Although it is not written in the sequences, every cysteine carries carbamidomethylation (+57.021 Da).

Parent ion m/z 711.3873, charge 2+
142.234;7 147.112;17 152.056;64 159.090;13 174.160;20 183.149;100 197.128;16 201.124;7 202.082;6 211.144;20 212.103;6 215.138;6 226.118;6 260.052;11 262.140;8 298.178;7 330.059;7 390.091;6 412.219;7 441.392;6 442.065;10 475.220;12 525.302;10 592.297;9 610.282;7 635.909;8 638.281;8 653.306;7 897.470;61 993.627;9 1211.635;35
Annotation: 183.15 a2, 897.47 y7, 1211.64 y10, 211.14 b2, 147.11 y1, 475.22 int. PYVD, 525.30 b5, 638.28 int. PYVDY, 201.12 int. IS, 298.18 b3, 412.22 b4, 202.08 int. SN
ID: PISNLPYVDYIK [moderate, 80%]

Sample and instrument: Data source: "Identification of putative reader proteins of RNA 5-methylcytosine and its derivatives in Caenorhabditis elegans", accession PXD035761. Taxonomy: Caenorhabditis elegans. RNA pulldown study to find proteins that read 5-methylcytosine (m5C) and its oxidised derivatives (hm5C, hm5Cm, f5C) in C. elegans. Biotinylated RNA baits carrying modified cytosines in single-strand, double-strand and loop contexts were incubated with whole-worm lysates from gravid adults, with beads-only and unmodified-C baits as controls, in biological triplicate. Sample details: material: whole worm lysate, RNA bait pulldown; time: gravid adult; medium: NGM plates with E. coli HB101. Protein digestion was performed with trypsin. The measurements were made on Q Exactive. Processing: isotope clusters collapsed and converted to charge 1; other peaks left as measured.